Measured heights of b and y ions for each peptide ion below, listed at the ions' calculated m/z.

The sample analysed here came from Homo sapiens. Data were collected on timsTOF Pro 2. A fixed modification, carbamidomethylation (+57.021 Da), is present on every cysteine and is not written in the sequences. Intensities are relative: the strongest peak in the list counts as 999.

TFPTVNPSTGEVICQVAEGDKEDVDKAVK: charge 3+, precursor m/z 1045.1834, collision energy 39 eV
346.176	693	b3
447.224	133	b4
546.292	293	b5
659.409	293	y6
660.335	533	b6
702.354	506	y13++
757.388	133	b7
774.436	133	y7
895.933	639	y16++
952.475	693	y17++
1002.009	173	y18++
1146.600	146	y10
1237.608	573	y23++
1238.071	480	b23++
1294.629	999	y24++
1343.684	160	b13
1394.687	293	y26++
1403.701	133	y13
1443.214	133	y27++
1444.685	759	b27++
1494.219	133	b28++

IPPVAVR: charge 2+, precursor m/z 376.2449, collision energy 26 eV
175.119	109	y1
274.187	64	y2
345.224	143	y3
444.293	222	y4
541.346	999	y5
638.398	160	y6

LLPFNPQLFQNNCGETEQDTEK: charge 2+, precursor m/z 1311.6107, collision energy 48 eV
276.155	244	y2
377.203	280	y3
492.230	146	y4
585.340	268	b5
682.392	317	b6
749.331	244	y6
810.451	512	b7
850.379	134	y7
1036.443	122	y9
1070.603	268	b9
1310.516	122	y11
1312.705	999	b11
1699.686	134	y14

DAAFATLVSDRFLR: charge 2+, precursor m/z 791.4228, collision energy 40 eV
405.177	166	b4
435.271	999	y3
476.214	416	b5
577.262	153	b6
591.373	541	y4
690.346	361	b7
793.432	278	y6
876.446	583	b9
1005.584	458	y8
1106.632	513	y9
1177.669	486	y10
1294.643	291	b12
1407.727	472	b13

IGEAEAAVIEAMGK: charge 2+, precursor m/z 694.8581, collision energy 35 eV
300.155	340	b3
335.175	601	y3
371.193	534	b4
406.212	760	y4
500.235	715	b5
535.254	363	y5
571.272	125	b6
642.309	806	b7
648.339	647	y6
747.407	556	y7
818.444	999	y8
854.462	443	b9
889.481	397	y9
1018.524	783	y10
1089.561	272	y11
1218.604	295	y12
1275.625	738	y13

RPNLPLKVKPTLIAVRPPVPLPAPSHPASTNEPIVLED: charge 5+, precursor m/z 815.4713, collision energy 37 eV
263.087	658	y2
289.674	999	b5++
376.171	564	y3
459.798	505	b8++
475.240	329	y4
481.288	329	b4
523.845	341	b9++
572.372	858	b10++
588.324	118	y5
679.438	858	b12++
685.377	247	y6
691.425	129	b6
735.980	329	b13++
771.498	282	b14++
819.520	517	b7
899.083	681	b16++
918.588	259	b8
1042.039	576	y20++
1045.670	740	b19++
1046.683	423	b9
1150.738	658	b21++
1234.783	129	b23++

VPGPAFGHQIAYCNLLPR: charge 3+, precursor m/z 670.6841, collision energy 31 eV
272.172	769	y2
385.256	138	y3
386.710	597	y6++
446.227	930	b9++
468.242	390	y7++
498.340	999	y4
502.769	574	b10++
503.761	299	y8++
538.288	861	b11++
560.303	299	y9++
612.383	126	y5
692.861	126	y11++
721.372	321	y12++
763.389	264	b8
772.413	850	y6
794.906	471	y13++
830.425	850	y14++
878.951	264	y15++
907.462	471	y16++
935.477	138	y7
955.988	494	y17++
1006.514	528	y8
1119.598	287	y9
1247.656	264	y10

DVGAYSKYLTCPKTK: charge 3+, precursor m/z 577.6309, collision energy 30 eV
248.160	712	y2
272.124	370	b3
343.161	999	b4
473.308	794	y4
569.818	848	y9++
613.334	698	y10++
633.339	150	y5
694.866	698	y11++
730.384	630	y12++
734.387	671	y6
758.895	848	y13++
847.471	274	y7
1010.534	137	y8
1138.629	383	y9
1388.724	164	y11

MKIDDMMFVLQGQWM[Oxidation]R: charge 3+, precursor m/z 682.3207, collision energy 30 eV
411.190	500	y6++
467.732	999	y7++
508.234	147	y3
636.292	162	y4
693.314	176	y5
821.372	309	y6
865.362	147	b7
934.456	176	y7
1012.430	162	b8
1111.498	500	b9

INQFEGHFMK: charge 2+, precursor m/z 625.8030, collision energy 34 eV
356.193	328	b3
425.222	671	y3
503.261	765	b4
562.281	593	y4
619.302	640	y5
748.345	999	y6
895.413	359	y7
1023.472	172	y8
1137.515	749	y9

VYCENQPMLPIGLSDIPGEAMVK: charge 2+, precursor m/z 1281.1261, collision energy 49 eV
423.170	250	b3
731.376	999	y7
794.314	309	b6
844.460	238	y8
1046.519	500	y10
1135.491	333	b9
1216.624	452	y12
1426.761	143	y14
1515.733	119	b13
1539.845	309	y15